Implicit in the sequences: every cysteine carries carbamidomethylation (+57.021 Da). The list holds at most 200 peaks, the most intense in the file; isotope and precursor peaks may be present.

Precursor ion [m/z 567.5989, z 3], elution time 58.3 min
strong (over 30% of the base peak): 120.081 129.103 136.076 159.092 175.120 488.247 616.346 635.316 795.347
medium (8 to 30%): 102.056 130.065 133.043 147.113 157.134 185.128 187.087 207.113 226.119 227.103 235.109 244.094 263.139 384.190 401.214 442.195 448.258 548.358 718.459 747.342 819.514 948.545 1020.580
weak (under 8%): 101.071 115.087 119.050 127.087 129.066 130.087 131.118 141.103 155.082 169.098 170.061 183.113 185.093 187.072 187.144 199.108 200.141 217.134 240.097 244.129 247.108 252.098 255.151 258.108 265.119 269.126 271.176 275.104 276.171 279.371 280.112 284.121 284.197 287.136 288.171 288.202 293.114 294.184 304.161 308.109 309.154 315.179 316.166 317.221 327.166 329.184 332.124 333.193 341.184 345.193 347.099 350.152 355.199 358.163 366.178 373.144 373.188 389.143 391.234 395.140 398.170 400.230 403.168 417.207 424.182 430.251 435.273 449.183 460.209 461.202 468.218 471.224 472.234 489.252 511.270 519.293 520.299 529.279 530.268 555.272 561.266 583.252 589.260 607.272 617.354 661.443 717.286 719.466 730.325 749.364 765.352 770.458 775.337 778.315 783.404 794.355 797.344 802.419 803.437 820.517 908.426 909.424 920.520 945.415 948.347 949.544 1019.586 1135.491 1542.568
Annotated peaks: 175.120 = y1 +R; 304.161 = y2 +E; 401.214 = y3 +P; 488.247 = y4 +S; 635.316 = y5 +F; 795.347 = y6 +C; 908.426 = y7 +L; 460.209 = b4; 607.272 = b5 +F; 287.136 = y2-NH3; 384.190 = y3-NH3; 471.224 = y4-NH3; 309.154 = y5-H2O²⁺; 778.315 = y6-NH3; 327.166 = b3-H2O; 442.195 = b4-H2O; 589.260 = b5-H2O; 775.337 = b6-H2O; 102.056 = a1; 395.140 = CFS internal; 449.183 = DFW internal; 461.202 = FSPE internal; 120.081 = imm. F; 133.043 = imm. C(cam); 159.092 = imm. W; 489.252 = y4 13C; 909.424 = y7 13C
Candidate peptides:
* ESKDFWLCFSPER, 99%
PTMs: only the fixed ones
Molecular formula: C77H109N19O23S
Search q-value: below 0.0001
Likely co-fragmented peptide: LAETGILFIR (2+, m/z 566.84): 185.128 = b2; 288.202 = y2; 435.273 = y3; 548.358 = y4; 661.443 = y5; 718.459 = y6; 819.514 = y7; 1019.586 = y9

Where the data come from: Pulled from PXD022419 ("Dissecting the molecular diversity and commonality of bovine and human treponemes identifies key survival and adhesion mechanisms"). Experimental condition: material: cell pellet. The protease used was trypsin. Spectrometer: Q Exactive.